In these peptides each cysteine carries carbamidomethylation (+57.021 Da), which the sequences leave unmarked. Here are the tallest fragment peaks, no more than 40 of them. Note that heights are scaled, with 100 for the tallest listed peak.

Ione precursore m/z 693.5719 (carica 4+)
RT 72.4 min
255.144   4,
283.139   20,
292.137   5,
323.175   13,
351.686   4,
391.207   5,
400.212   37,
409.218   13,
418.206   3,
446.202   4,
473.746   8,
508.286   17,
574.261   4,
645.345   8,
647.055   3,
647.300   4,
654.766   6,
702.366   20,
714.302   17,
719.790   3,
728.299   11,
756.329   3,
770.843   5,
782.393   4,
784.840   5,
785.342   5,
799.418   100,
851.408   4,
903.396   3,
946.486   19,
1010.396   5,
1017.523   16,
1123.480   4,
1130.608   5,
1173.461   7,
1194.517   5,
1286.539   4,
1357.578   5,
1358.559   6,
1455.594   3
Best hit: DAPGQYGAYFHDDGFLAFPGHVFSR (prob. 0.90)
Modified residues: none
Elemental formula: C130H171N33O36
Monoisotopic mass: 2770.2564 Da
Error: +0.7 ppm
Intensity explained: 76%
Cleavages seen: 10 of 24
Protein: Basement membrane-specific heparan sulfate proteoglycan core protein (HSPG2, P98160)
Protein positions: 4197-4221
Neutral mass: 2770.258 Da
Fragment assignments: internal-PGQ (283.139) | internal-PGH (292.137) | y5++ (323.175) | y6++ (351.686) | y3-H2O+ (391.207) | y7++ (400.212) | y3+ (409.218) | internal-PGQY (446.202) | y8++ (473.746) | y4+ (508.286) | internal-PGQYGA (574.261) | y5+ (645.345) | y23++++ (647.055) | y23++++ isotope (647.300) | y6+ (702.366) | y7-NH3+ (782.393) | y7+ (799.418) | y15++ (851.408) | y8+ (946.486) | y9+ (1017.523) | b21-H2O++ (1123.480) | y10+ (1130.608)

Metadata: In terms of species, the sample is from Homo sapiens. Sample conditions: material: urine; method: MStern blot, Q Exactive, 75 min gradient, DDA. Ions fragmented via HCD.